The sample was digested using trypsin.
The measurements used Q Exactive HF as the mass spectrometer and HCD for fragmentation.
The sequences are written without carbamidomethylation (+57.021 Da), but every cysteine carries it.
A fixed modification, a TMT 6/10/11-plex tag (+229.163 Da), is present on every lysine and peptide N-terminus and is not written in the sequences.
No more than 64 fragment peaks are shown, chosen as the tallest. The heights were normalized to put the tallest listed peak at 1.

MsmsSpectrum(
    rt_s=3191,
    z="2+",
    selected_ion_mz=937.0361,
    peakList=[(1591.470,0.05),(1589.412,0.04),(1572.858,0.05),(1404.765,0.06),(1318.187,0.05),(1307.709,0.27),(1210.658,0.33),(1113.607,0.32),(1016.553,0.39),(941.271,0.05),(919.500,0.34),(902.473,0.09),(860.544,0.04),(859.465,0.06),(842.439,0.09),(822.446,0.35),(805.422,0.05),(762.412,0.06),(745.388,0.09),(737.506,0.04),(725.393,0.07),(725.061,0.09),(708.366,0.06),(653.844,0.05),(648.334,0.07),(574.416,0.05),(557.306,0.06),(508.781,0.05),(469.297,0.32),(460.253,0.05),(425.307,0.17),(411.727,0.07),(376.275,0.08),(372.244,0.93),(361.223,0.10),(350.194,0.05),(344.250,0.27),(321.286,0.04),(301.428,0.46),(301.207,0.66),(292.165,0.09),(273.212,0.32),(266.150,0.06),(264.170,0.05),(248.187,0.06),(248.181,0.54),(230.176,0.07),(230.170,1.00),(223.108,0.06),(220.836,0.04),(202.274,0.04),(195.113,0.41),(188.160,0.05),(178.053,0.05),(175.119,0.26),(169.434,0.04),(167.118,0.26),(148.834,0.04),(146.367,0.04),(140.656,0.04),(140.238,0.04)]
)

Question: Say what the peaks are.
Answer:
mz,ion
167.12,PP-CO internal
175.12,y1
195.11,PP internal
230.17,whole tag
266.15,APP internal
273.21,a1
292.17,PPP internal
301.21,b1
344.25,a2
372.24,b2
411.73,y8 2+
460.25,y9 2+
469.30,b3
508.78,y10 2+
557.31,y11 2+
708.37,y7-NH3
725.39,y7
805.42,y8-NH3
822.45,y8
902.47,y9-NH3
919.50,y9
1016.55,y10
1113.61,y11
1210.66,y12
1307.71,y13
1404.77,y14
1572.86,y16

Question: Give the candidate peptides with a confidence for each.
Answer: AAPPPPPPPPPPLGADR (firm)

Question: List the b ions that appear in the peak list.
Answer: b1, b2 and b3.

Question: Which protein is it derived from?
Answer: Serine/threonine-protein phosphatase 2B catalytic subunit beta isoform (Ppp3cb, P48453), residues 9 to 25.

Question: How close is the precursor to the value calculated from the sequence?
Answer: Computed m/z 937.0303, giving +6.2 ppm error.

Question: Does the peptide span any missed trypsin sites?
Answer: None were missed.